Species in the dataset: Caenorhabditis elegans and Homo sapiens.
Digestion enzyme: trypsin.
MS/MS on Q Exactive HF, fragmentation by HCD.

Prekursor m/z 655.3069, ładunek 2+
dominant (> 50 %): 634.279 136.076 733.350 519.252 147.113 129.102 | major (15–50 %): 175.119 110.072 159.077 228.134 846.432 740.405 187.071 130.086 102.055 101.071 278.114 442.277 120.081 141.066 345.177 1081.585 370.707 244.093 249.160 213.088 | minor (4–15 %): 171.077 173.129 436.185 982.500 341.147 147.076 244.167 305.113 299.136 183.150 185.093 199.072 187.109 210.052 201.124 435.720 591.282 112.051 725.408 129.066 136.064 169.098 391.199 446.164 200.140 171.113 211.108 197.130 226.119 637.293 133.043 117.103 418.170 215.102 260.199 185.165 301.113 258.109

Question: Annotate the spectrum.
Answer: y1 = 175.12, y5 = 519.25, y6 = 634.28, y7 = 733.35, y8 = 846.43, b2 = 187.07, b3 = 244.09, b4 = 301.11, b5-H2O = 446.16, a2 = 159.08, internal-AGE = 258.11, internal-GGY = 278.11, internal-GGYL = 391.20, immonium E = 102.06, immonium Y = 136.08

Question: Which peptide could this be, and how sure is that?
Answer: GEGGYLVN[Deamidated]SAGER, 99%

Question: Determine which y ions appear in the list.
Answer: y1, y5, y6, y7 and y8.